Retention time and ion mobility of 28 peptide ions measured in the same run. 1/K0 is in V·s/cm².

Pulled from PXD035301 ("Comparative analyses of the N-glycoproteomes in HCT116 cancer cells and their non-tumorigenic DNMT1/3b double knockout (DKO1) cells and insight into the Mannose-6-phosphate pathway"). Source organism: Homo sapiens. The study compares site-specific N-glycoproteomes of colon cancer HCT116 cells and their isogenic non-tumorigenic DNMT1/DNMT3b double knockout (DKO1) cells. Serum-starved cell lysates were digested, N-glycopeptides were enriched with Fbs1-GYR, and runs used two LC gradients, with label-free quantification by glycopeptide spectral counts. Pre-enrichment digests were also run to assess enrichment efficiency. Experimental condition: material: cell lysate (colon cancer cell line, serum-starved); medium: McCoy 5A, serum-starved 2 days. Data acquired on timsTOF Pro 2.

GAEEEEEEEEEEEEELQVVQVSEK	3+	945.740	34.6	1.143
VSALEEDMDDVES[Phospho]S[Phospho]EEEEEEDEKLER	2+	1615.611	34.4	1.399
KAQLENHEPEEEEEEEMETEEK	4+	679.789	16.7	0.840
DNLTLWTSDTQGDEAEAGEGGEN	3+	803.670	38.2	0.887
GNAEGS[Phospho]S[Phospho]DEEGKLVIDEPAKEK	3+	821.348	22.7	0.860
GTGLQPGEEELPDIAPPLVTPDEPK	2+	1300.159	43.6	1.313
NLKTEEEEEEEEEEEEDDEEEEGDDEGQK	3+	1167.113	19.6	1.048
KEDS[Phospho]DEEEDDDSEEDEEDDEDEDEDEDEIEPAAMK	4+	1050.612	28.5	1.012
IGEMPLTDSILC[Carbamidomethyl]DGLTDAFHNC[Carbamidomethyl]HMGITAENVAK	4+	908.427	47.3	1.048
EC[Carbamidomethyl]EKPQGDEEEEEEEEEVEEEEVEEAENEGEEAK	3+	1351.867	31.9	1.133
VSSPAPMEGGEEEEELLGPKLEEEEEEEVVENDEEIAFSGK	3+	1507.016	47.8	1.235
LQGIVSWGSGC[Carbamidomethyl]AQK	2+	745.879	26.8	1.002
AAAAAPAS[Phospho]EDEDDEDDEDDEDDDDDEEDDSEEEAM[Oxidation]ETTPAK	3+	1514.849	24.4	1.162
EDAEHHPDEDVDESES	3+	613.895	10.0	0.776
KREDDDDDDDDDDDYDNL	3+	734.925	18.3	0.812
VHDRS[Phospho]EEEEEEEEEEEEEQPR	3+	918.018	13.8	0.942
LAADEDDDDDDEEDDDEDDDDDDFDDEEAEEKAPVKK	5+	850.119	22.9	1.001
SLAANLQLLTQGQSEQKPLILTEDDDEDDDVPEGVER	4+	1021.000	44.1	0.995
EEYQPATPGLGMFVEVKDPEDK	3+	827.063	38.0	0.931
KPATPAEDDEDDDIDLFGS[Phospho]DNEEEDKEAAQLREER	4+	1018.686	31.4	1.020
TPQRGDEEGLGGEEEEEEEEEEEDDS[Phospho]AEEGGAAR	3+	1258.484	22.3	1.071
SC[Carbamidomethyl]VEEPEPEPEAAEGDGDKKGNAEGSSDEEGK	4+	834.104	13.7	0.973
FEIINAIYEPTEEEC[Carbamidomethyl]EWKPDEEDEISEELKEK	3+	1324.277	43.5	1.154
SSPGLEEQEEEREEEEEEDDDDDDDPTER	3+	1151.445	20.7	1.024
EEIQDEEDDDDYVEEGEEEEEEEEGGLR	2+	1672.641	33.5	1.411
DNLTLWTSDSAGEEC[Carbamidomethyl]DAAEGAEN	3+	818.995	39.0	0.921
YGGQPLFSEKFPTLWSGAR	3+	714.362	41.5	0.864
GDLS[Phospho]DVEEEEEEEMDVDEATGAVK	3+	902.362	41.8	1.039